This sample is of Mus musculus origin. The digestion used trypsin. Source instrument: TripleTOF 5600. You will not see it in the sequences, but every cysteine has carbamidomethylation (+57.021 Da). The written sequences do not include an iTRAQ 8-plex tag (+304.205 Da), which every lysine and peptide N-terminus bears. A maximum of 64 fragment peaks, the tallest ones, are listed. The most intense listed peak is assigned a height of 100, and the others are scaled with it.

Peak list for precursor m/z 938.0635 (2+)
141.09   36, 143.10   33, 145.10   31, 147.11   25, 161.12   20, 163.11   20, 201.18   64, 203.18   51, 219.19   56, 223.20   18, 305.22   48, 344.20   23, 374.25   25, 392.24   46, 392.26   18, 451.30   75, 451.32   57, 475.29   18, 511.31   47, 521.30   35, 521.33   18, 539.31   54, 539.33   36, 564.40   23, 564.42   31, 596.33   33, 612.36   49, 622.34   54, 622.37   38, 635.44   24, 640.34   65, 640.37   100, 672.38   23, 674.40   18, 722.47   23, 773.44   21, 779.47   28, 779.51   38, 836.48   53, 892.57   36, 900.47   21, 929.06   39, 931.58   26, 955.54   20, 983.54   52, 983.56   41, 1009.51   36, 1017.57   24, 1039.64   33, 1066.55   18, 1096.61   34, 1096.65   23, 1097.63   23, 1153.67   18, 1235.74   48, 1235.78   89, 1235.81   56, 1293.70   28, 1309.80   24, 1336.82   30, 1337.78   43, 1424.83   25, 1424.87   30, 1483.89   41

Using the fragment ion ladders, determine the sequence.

Converting the precursor at m/z 938.0635 (2+) to neutral mass gives 1874.112 Da.

With water plus a proton (19.018) as the starting point, the y ladder from the C-terminus reads:
y1 451.32: +432.30 = K(+304.21)
y2 564.40: +113.08 = L/I
y3 635.44: +71.04 = A
y4 722.47: +87.03 = S
y6 892.57: +170.10 = possibly A + V, or G + L/I
y7 1039.64: +147.07 = F
y9 1235.78: +196.14 = possibly P + V
y10 1336.82: +101.04 = T
y11 1483.89: +147.07 = F
Subtract the last y ion from the whole peptide (MH+): 391.23 = S with the terminal +304.21

The b-ion series, read from the N-terminus, with a start of 1.007 (one proton):
b1 392.24: +391.23 = S with the terminal +304.21
b2 539.31: +147.07 = F
b3 640.37: +101.06 = T
b5 836.48: +196.11 = possibly P + V
b6 983.56: +147.08 = F
b7 1096.65: +113.09 = L/I
b8 1153.67: +57.02 = G
b 1424.83: +271.16 = an unread stretch
Difference between MH+ less water and the last b ion: 432.28 = K(+304.21)

These steps get as far as SFT{196.11}FLGSALK, leaving the gaps open. Leu and Ile weigh the same, so both are written L.

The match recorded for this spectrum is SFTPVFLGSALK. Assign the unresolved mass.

196.11 Da is PV, whose residues add up to 196.121.
Its calculated mass is 1874.113 Da, and the precursor gives 1874.112.

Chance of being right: 99%
Labelled peaks: [(451.32, "y1 +K"), (564.40, "y2 +L"), (635.44, "y3 +A"), (722.47, "y4 +S"), (892.57, "y6 +LG"), (1039.64, "y7 +F"), (1235.78, "y9 +PV"), (1336.82, "y10 +T"), (1483.89, "y11 +F"), (392.24, "b1 +S"), (539.31, "b2 +F"), (640.37, "b3 +T"), (836.48, "b5 +PV"), (983.56, "b6 +F"), (1096.65, "b7 +L"), (1153.67, "b8 +G"), (1424.83, "b11 +SAL"), (521.30, "b2-H2O"), (622.34, "b3-H2O"), (1293.70, "b10-H2O"), (511.31, "a2"), (612.36, "a3"), (929.06, "precursor-H2O++"), (305.22, "cleaved tag")]